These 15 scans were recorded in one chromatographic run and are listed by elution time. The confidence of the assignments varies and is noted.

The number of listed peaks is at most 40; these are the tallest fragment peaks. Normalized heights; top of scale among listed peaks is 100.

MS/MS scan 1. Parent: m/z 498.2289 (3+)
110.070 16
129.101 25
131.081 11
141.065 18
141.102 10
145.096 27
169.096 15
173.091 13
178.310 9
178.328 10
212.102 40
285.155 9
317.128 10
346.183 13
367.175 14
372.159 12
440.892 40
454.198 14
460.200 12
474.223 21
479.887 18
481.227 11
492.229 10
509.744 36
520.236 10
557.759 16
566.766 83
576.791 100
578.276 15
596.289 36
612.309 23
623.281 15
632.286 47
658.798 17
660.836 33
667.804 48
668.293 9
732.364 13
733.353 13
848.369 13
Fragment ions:
- 110.070: imm H
- 131.081: a2
- 141.065: b2-H2O
- 145.096: internal TA-CO
- 173.091: internal TA
- 212.102: b3-H2O
- 285.155: internal NAV
- 317.128: internal AMN
- 346.183: y4
- 367.175: y7^2
- 474.223: y9^2
- 492.229: prec-H2O^3
- 509.744: y10^2
- 557.759: y11-H2O^2
- 566.766: y11^2
- 596.289: y6
- 623.281: y12-H2O^2
- 632.286: y12^2
- 658.798: y13-H2O^2
- 667.804: y13^2
- 733.353: y7
- 848.369: y8
ID: GTAMNAVDHPH(+15.99)GGGR
Estimated confidence: moderate, 70%
Not ruled out: GTAMNAVDHP(+15.99)HGGGR [very weak, 5%]
Too few site-determining ions to place the modification firmly.

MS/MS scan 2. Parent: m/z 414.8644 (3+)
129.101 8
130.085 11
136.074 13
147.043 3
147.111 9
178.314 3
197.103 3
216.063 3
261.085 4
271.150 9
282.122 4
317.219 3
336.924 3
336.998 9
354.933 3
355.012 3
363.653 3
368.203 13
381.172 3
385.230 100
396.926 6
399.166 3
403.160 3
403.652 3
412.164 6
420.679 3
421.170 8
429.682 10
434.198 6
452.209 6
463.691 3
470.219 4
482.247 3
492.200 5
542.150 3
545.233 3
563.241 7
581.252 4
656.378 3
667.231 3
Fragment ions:
- 129.101: y1-H2O
- 130.085: y1-NH3
- 136.074: imm Y
- 147.111: y1
- 197.103: b2-NH3
- 271.150: b3
- 317.219: y3
- 368.203: b4
- 381.172: y6^2
- 429.682: y7-NH3^2
- 452.209: y4-H2O
- 463.691: b8^2
- 470.219: y4
- 482.247: b5
- 492.200: b9^2
- 581.252: y5-NH3
ID: RGGPNYQEGLK plus an aluminium ion in place of three protons (+23.958 Da), site not determined
Estimated confidence: strong, 90%

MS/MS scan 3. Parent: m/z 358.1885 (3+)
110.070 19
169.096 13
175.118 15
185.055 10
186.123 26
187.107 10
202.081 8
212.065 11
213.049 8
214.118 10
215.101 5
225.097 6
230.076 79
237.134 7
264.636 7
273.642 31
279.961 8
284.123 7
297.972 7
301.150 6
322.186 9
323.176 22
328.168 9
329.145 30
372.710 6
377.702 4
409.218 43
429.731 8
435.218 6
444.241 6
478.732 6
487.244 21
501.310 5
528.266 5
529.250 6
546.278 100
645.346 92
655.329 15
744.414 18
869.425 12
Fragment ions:
- 110.070: imm H
- 175.118: y1
- 186.123: internal NV-CO
- 187.107: a2
- 202.081: internal N(+0.98)N-CO
- 214.118: internal NV
- 215.101: b2
- 225.097: internal HS
- 230.076: internal N(+0.98)N
- 237.134: internal VH
- 264.636: y4-H2O^2
- 273.642: y4^2
- 301.150: a3
- 322.186: y2
- 323.176: y5^2
- 329.145: b3
- 372.710: y6^2
- 409.218: y3
- 429.731: y7^2
- 478.732: y8-NH3^2
- 487.244: y8^2
- 528.266: y4-H2O
- 529.250: y4-NH3
- 546.278: y4
- 645.346: y5
- 744.414: y6
ID: VN(+0.98)NVVHSFR
Estimated confidence: strong, 95%

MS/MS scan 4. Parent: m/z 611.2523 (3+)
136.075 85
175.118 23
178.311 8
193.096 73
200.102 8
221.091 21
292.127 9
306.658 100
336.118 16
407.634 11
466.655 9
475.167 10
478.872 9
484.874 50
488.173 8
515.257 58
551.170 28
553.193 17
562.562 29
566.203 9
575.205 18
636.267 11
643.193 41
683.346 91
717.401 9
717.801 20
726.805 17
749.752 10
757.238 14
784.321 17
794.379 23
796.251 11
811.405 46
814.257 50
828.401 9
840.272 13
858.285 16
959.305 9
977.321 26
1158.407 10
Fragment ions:
- 136.075: imm Y
- 175.118: y1
- 193.096: a2
- 200.102: internal QA
- 221.091: b2
- 292.127: internal YQ
- 306.658: y5^2
- 336.118: b3
- 515.257: y4
- 643.193: b6
- 683.346: y6
- 757.238: b7
- 794.379: y7-NH3
- 811.405: y7
- 840.272: b8-H2O
- 858.285: b8
ID: GYDPGENTYQAPPQDR + an aluminium ion in place of three protons (+23.958 Da) (site open)
Estimated confidence: strong, 90%

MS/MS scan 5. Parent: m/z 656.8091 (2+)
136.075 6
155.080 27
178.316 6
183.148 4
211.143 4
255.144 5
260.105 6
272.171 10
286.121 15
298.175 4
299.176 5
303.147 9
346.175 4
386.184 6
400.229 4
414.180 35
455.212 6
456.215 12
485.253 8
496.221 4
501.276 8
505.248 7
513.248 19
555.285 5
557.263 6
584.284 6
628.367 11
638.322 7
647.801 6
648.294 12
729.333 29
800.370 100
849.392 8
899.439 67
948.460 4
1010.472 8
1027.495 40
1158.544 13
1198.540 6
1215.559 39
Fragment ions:
- 155.080: b2
- 255.144: y2-NH3
- 260.105: internal MQ
- 272.171: y2
- 286.121: b3
- 386.184: a4
- 400.229: y3
- 414.180: b4
- 485.253: a5
- 496.221: b5-NH3
- 501.276: y4
- 505.248: y8-H2O^2
- 513.248: b5
- 584.284: b6
- 647.801: prec-H2O^2
- 648.294: prec-NH3^2
- 729.333: y5
- 800.370: y6
- 899.439: y7
- 1010.472: y8-NH3
- 1027.495: y8
- 1158.544: y9
- 1198.540: y10-NH3
- 1215.559: y10
ID: PGMQVAC(+125.05)TQPR
Estimated confidence: very strong, 99%

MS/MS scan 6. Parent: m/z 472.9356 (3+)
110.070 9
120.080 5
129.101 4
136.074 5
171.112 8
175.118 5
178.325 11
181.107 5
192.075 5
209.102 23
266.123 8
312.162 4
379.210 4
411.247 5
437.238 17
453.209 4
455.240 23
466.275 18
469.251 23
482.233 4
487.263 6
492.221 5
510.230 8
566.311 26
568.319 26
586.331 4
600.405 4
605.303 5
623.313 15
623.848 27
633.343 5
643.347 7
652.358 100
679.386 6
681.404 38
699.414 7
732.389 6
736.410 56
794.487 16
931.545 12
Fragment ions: no assignments
ID: no confident match

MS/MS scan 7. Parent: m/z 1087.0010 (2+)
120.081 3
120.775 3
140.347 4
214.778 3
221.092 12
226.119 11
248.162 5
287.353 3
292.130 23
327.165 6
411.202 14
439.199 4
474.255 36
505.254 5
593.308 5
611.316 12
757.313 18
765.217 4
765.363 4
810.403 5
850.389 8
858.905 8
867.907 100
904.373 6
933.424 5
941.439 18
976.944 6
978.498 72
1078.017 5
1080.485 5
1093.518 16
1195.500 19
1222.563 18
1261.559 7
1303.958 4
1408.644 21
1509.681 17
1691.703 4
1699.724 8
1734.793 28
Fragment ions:
- 120.081: imm F
- 221.092: b2
- 226.119: internal PQ
- 248.162: y2
- 292.130: b3
- 327.165: internal PQT
- 411.202: a4
- 439.199: b4
- 474.255: y4
- 505.254: internal PAAQH
- 593.308: y5-H2O
- 611.316: y5
- 757.313: internal PQTWED
- 765.363: b7
- 810.403: y7
- 850.389: b15^2
- 858.905: y15-H2O^2
- 867.907: y15^2
- 933.424: b8-H2O
- 941.439: y16^2
- 976.944: y17^2
- 978.498: y9
- 1078.017: prec-H2O^2
- 1080.485: b9
- 1093.518: y10
- 1195.500: b10
- 1222.563: y11
- 1408.644: y12
- 1509.681: y13
- 1699.724: b15
- 1734.793: y15
ID: YGAFPQTWEDPAAQHPETK
Estimated confidence: very strong, 99%

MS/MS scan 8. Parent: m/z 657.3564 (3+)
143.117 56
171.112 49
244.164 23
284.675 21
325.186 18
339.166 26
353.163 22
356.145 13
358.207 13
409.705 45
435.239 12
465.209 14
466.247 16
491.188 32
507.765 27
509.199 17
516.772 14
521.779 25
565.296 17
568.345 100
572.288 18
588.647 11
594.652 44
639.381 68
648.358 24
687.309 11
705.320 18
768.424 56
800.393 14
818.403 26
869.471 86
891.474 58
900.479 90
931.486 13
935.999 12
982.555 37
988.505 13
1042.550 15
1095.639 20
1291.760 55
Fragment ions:
- 143.117: a2
- 171.112: b2
- 244.164: y2
- 284.675: y5^2
- 325.186: internal PIN
- 356.145: internal PEE
- 358.207: y3
- 435.239: y8^2
- 509.199: internal PEEH(+15.99)
- 568.345: y5
- 639.381: y6
- 705.320: internal PEEH(+15.99)PV
- 768.424: y7
- 869.471: y8
- 891.474: y16-H2O^2
- 900.479: y16^2
- 935.999: y17^2
- 982.555: y9
- 988.505: b9
- 1095.639: y10
- 1291.760: y12
ID: VAPEEH(+15.99)PVLLTEAPINPK
Estimated confidence: very weak, 35%
Not ruled out: VAPEEH(+15.99)PVLLTEAPLNPK [very weak, 35%]; VAP(+15.99)EEHPVLLTEAPINPK [very weak, 5%]

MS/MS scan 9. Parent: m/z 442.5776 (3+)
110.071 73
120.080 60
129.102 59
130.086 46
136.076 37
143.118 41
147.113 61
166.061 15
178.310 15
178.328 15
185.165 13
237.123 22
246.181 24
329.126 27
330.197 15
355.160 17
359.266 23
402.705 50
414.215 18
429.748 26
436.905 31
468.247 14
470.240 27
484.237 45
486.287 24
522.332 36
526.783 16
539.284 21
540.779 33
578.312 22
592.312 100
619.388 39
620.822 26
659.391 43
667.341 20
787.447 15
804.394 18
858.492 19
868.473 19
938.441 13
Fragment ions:
- 110.071: imm H
- 129.102: y1-H2O
- 130.086: y1-NH3
- 136.076: imm Y
- 143.118: a2
- 147.113: y1
- 246.181: y2
- 330.197: y5^2
- 355.160: b4
- 359.266: y3
- 402.705: b8^2
- 414.215: internal HYL
- 429.748: y7^2
- 436.905: prec-NH3^3
- 468.247: b5
- 484.237: b9^2
- 486.287: y8^2
- 522.332: y4
- 539.284: b6
- 540.779: b10^2
- 578.312: y10^2
- 659.391: y5
- 667.341: b7
- 787.447: y6
- 804.394: b8
- 858.492: y7
ID: GISD(-18.01)LAQHYLVK
Estimated confidence: weak, 50%
Not ruled out: GIS(-18.01)DLAQHYLVK [weak, 40%]
Too few site-determining ions to place the modification firmly.

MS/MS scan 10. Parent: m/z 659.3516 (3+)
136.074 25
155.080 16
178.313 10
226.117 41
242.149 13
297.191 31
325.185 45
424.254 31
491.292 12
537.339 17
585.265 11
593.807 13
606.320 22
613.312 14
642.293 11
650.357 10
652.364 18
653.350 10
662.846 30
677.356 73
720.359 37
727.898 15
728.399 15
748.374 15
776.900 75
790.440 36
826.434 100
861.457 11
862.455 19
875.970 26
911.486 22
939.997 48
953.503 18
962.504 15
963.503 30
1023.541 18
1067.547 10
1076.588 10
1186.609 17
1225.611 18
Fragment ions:
- 136.074: imm Y
- 155.080: b2
- 226.117: b3
- 297.191: a4
- 325.185: b4
- 424.254: b5
- 491.292: y4
- 537.339: b6
- 606.320: y5
- 613.312: y11^2
- 652.364: b7
- 653.350: prec-H2O^3
- 662.846: y12^2
- 677.356: y6
- 720.359: y13^2
- 776.900: y14^2
- 790.440: y7
- 826.434: y15^2
- 875.970: y16^2
- 911.486: y17^2
- 939.997: y18^2
- 953.503: y8
- 1023.541: b11
- 1067.547: y9
- 1186.609: b12
- 1225.611: y11
ID: PGAVVIDVGTNYIADSTRK
Estimated confidence: very strong, 99%

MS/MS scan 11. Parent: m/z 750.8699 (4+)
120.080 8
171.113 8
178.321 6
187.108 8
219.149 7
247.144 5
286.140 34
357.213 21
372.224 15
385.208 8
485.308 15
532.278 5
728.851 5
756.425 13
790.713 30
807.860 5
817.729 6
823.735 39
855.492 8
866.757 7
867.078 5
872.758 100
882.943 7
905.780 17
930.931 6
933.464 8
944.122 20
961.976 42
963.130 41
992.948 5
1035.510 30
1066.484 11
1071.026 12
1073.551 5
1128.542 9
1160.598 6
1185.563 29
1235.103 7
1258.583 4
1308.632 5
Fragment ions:
- 120.080: imm F
- 171.113: b2
- 219.149: internal VF-CO
- 247.144: internal VF
- 286.140: b3
- 357.213: a4
- 372.224: y3
- 385.208: b4
- 485.308: y4
- 532.278: b5
- 756.425: y7
- 790.713: y22^3
- 823.735: y23^3
- 855.492: y8
- 872.758: y24^3
- 882.943: y16^2
- 905.780: y25^3
- 933.464: y17^2
- 944.122: y26^3
- 961.976: y18^2
- 963.130: y27^3
- 1035.510: y19^2
- 1071.026: y20^2
- 1128.542: y21^2
- 1160.598: y11
- 1185.563: y22^2
- 1235.103: y23^2
- 1258.583: b24^2
- 1308.632: y24^2
ID: LGDVFVNDAFGTAH(+15.99)RAH(+15.99)SSMVGVDLPQK
Estimated confidence: weak, 50%
Not ruled out: LGDVFVNDAFGTAH(+15.99)RAHSSM(+15.99)VGVDLPQK [very weak, 10%]; LGDVFVNDAFGTAHRAH(+15.99)SSM(+15.99)VGVDLPQK [very weak, 10%]
Too few site-determining ions to place the modification firmly.

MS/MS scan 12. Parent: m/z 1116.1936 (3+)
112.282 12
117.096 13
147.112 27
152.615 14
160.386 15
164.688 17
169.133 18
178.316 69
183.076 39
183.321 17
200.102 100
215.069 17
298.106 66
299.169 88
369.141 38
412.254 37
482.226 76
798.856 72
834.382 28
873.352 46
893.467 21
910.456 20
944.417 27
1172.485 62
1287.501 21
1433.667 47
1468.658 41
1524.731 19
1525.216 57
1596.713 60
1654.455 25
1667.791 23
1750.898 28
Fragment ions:
- 147.112: y1
- 183.076: b2-NH3
- 200.102: b2
- 298.106: y2
- 299.169: b3
- 369.141: y3
- 412.254: b4
- 482.226: y4
- 798.856: y13^2
- 834.382: y14^2
- 893.467: b8
- 944.417: y8
- 1172.485: y9
- 1287.501: y10
- 1524.731: y27^2
- 1525.216: b28^2
- 1596.713: y13
- 1750.898: b17
ID: AQVIVMNHPGQIGNGYAPVLDC(+125.05)H(+15.99)TAHIAC(+47.98)K
Estimated confidence: very weak, 20%
Not ruled out: AQVIVMNHPGQIGNGYAPVLDC(+125.05)HTAH(+15.99)IAC(+47.98)K [very weak, 20%]
Too few site-determining ions to place the modification firmly.

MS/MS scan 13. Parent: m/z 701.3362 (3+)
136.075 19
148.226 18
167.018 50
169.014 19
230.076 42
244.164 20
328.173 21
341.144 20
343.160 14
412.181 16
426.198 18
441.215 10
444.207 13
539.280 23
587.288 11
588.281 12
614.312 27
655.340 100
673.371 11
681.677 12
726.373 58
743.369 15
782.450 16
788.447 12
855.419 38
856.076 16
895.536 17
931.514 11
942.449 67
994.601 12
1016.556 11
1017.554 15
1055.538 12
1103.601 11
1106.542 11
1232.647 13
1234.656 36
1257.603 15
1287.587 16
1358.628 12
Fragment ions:
- 230.076: b2
- 244.164: y2
- 328.173: y6^2
- 341.144: internal PQD
- 343.160: b3
- 412.181: internal APQD
- 426.198: b4-H2O
- 444.207: b4
- 539.280: b5-H2O
- 655.340: y6
- 726.373: y7
- 743.369: b6
- 855.419: y8
- 942.449: y9
- 1055.538: y10
- 1358.628: y13
ID: DNLTLWTSDLSEAPQDAPK via the M+1 peak
Estimated confidence: strong, 90%

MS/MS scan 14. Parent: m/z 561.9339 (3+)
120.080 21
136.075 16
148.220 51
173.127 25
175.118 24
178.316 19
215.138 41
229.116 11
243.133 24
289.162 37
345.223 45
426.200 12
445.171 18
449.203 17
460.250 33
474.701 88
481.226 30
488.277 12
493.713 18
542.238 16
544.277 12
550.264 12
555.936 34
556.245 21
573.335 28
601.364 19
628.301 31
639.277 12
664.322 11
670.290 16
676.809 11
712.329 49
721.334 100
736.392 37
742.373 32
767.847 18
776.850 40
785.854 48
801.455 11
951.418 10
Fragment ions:
- 136.075: imm Y
- 175.118: y1
- 215.138: a2
- 229.116: internal ID
- 243.133: b2
- 345.223: y3
- 449.203: internal YIDG
- 460.250: y4
- 481.226: y13^3
- 493.713: y8^2
- 573.335: y5
- 628.301: y11^2
- 676.809: y12-H2O^2
- 712.329: y13-H2O^2
- 721.334: y13^2
- 736.392: y6
- 776.850: y14-H2O^2
- 785.854: y14^2
ID: LEADGIVPDYIDGIR with a calcium ion in place of two protons (+37.947 Da); the site is not settled
Estimated confidence: strong, 90%

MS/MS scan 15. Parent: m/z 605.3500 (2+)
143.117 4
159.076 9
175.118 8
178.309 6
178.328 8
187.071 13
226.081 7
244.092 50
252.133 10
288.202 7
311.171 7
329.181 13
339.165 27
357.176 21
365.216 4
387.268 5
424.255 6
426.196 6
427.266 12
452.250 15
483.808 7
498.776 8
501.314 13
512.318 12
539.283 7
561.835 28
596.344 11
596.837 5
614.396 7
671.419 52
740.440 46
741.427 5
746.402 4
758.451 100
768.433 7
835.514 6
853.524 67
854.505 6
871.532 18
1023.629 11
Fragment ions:
- 159.076: a2
- 175.118: y1
- 187.071: b2
- 226.081: b3-H2O
- 244.092: b3
- 288.202: y2
- 329.181: a4
- 339.165: b4-H2O
- 357.176: b4
- 387.268: y3
- 427.266: y8^2
- 452.250: b5-H2O
- 483.808: y9^2
- 501.314: y4
- 512.318: y10^2
- 539.283: b6
- 596.344: prec-H2O^2
- 596.837: prec-NH3^2
- 614.396: y5
- 671.419: y6
- 740.440: y7
- 835.514: y8-H2O
- 853.524: y8
- 1023.629: y10
ID: DAGLIS(-18.01)GLNVLR
Estimated confidence: moderate, 70%

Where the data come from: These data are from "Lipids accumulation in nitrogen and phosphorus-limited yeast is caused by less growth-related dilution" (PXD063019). Species listed for the study: Yarrowia lipolytica and Rhodotorula toruloides. Recorded for this sample: strain: IFO0880; material: cells; method: label-free data-dependent acquisition, Orbitrap Fusion Lumos. Proteins were subjected to digestion with trypsin. The fragmentation method was HCD.